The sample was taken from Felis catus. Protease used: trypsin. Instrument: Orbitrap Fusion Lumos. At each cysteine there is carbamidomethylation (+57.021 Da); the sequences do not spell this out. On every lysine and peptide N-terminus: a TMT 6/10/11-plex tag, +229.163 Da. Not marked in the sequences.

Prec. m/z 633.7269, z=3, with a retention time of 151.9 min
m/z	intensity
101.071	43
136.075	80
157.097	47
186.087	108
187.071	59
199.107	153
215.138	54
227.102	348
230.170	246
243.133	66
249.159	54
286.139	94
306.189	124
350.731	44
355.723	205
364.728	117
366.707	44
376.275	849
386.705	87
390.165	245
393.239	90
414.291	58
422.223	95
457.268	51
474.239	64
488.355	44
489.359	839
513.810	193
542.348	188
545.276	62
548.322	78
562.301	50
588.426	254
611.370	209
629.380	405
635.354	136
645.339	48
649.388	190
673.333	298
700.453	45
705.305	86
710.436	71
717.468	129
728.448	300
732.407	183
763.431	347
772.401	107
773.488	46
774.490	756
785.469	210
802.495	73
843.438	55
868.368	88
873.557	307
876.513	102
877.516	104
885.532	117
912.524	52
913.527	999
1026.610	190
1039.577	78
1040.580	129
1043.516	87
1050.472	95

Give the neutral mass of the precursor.
1898.159 Da. Working: subtract the proton mass 1.00728 from the m/z, then multiply by 3.

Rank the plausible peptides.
{"ALQSVGQIVGEVLK": "firm"}

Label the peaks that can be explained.
* 913.527 = b7
* 376.275 = y1
* 489.359 = y2
* 774.490 = y5
* 629.380 = b4
* 873.557 = y6
* 728.448 = b5
* 588.426 = y3
* 230.170 = intact tag
* 785.469 = b6
* 611.370 = b4-H2O
* 1026.610 = b8
* 542.348 = b3
* 717.468 = y4
* 885.532 = a7
* 186.087 = internal GQ
* 286.139 = internal VGE
* 710.436 = b5-H2O
* 187.071 = internal GE
* 414.291 = b2
* 157.097 = internal VG
* 700.453 = a5
* 101.071 = Imm-Q